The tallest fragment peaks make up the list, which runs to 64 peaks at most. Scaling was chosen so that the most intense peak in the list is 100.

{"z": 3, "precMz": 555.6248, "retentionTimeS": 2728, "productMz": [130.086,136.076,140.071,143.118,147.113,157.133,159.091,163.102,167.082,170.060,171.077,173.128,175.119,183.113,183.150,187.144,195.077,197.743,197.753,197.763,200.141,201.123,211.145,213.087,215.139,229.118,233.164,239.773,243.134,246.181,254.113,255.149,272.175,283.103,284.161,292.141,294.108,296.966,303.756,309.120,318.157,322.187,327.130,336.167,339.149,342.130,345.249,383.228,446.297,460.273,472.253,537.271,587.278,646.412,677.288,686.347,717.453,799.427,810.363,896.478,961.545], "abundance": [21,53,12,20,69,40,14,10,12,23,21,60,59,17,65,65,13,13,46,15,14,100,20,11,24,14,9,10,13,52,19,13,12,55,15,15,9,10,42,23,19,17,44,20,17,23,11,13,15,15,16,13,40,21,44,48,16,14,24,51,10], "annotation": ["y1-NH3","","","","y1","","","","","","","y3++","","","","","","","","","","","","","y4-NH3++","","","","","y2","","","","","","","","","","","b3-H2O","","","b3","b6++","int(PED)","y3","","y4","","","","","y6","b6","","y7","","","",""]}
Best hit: PTHPEDVGDASLTVVK
Confidence: confident
PTMs: none; Formula: C72H117N19O26; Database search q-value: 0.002

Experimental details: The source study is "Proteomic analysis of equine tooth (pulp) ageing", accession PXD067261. Sample: Equus caballus. Sample details: material: dental pulp of cheek tooth; extract: guanidine hydrochloride extract. The digest was prepared with trypsin. Measured on Q Exactive HF.